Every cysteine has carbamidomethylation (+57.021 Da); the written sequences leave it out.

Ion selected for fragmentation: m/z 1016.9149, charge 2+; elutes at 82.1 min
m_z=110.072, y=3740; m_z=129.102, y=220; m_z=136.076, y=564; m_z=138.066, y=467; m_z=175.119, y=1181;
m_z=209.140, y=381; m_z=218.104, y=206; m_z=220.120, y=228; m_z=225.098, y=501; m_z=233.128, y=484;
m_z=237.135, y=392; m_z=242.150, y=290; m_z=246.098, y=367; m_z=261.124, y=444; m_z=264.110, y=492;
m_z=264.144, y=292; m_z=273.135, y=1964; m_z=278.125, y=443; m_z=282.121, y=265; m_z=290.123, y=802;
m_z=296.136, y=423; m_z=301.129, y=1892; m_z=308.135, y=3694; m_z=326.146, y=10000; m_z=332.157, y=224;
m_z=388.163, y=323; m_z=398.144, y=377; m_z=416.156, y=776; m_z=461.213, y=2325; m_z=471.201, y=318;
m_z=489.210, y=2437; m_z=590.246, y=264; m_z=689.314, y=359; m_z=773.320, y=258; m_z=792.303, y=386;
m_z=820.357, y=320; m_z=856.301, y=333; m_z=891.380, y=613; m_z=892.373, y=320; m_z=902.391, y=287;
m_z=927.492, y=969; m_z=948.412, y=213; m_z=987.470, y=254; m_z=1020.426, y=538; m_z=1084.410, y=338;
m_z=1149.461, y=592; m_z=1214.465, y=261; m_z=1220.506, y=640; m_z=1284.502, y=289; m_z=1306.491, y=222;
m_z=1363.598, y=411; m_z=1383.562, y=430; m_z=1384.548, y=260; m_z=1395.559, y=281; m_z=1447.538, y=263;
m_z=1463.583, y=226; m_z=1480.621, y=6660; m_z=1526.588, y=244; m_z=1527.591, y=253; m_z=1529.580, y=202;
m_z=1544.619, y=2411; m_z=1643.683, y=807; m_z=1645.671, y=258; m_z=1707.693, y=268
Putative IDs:
1) TSHYPYAEEVM[Oxidation]QMCDR 65%
2) TSHYPYAEEVMQM[Oxidation]CDR 35%
Protein: Beta-glucuronidase (GUSB, P08236)
Taxon: Homo sapiens
Measured neutral mass: 2031.815 Da
Fragment matches under the best match: 110.072: H immonium, 136.076: Y immonium, 175.119: y1, 225.098: int(SH), 233.128: int(YP-CO), 261.124: int(YP), 273.135: int(HY-CO), 301.129: int(HY), 308.135: b3-H2O, 326.146: b3, 388.163: int(SHY), 461.213: a4, 471.201: b4-H2O, 489.210: b4, 590.246: int(PYAEE), 689.314: int(PYAEEV), 820.357: b7, 856.301: y6, 891.380: y7-CH4SO, 1020.426: y8-CH4SO, 1084.410: y8, 1149.461: y9-CH4SO, 1220.506: y10-CH4SO, 1284.502: y10, 1383.562: y11-CH4SO, 1447.538: y11, 1480.621: y12-CH4SO, 1526.588: y12-H2O, 1527.591: y12-NH3, 1544.619: y12, 1643.683: y13-CH4SO, 1707.693: y13

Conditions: The sample was taken from Homo sapiens. The sample: material: breast tumour tissue (FFPE) spiked with super-SILAC mix. Digested with trypsin. For these spectra the fragmentation method was HCD.